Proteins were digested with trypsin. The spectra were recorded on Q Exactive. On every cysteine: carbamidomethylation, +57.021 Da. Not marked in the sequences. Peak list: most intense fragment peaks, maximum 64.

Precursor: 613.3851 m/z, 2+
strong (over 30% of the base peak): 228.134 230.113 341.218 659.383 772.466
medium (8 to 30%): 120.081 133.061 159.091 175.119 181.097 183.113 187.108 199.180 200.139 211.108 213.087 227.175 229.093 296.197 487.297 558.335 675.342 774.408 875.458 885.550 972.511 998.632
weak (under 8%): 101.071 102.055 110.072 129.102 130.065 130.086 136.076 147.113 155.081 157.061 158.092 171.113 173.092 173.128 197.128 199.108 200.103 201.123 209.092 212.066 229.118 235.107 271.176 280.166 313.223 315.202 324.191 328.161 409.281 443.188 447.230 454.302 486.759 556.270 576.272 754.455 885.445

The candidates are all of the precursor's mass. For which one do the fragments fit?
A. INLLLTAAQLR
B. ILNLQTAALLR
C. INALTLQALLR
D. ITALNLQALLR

Answer: A
Series b and y, matched ions: 10 for A, 7 for B, 4 for C and 2 for D.

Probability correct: 0.99
Labelled peaks: Q immonium (101.071) | int. TA-H2O (155.081) | y1-NH3 (158.092) | int. TA (173.092) | y1 (175.119) | int. LL-CO (199.180) | int. AQ (200.103) | a2 (200.139) | b2-NH3 (211.108) | int. LL (227.175) | b2 (228.134) | y2-NH3 (271.176) | a3 (313.223) | b3-NH3 (324.191) | b3 (341.218) | b4 (454.302) | y4 (487.297) | y5 (558.335) | y6 (659.383) | y7-H2O (754.455) | y7 (772.466) | y8 (885.550) | y9 (998.632)